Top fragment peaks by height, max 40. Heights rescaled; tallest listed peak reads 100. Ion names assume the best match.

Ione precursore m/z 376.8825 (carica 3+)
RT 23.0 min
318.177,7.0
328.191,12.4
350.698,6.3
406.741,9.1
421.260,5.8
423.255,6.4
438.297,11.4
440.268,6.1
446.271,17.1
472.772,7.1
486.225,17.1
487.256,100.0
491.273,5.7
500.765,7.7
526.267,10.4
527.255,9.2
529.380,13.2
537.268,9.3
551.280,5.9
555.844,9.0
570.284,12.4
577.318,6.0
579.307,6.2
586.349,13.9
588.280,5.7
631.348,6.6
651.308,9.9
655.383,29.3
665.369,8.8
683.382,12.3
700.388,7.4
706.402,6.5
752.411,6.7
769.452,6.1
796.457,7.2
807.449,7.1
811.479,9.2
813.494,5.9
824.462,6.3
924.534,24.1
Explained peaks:
446.27 → y3+
570.28 → b5+
665.37 → b6-H2O+
683.38 → b6+
796.46 → b7+
924.53 → b8+
Top candidate: DKQPTILKW (confidence 85%); alternatively AIRDNIKIGE (confidence 10%)
Modifications: none; Calculated monoisotopic mass: 1127.6339 Da; Mass error: -7.3 ppm; Intensity explained: 17%; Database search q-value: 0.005

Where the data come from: Sample species: Homo sapiens. Recorded for this sample: material: pleural effusion cells; clinical group: epithelioid malignant pleural mesothelioma; extract: HLA class I peptides (W6/32 immunoprecipitation). No protease was added before measurement. These spectra were measured on Bruker Daltonics timsTOF series.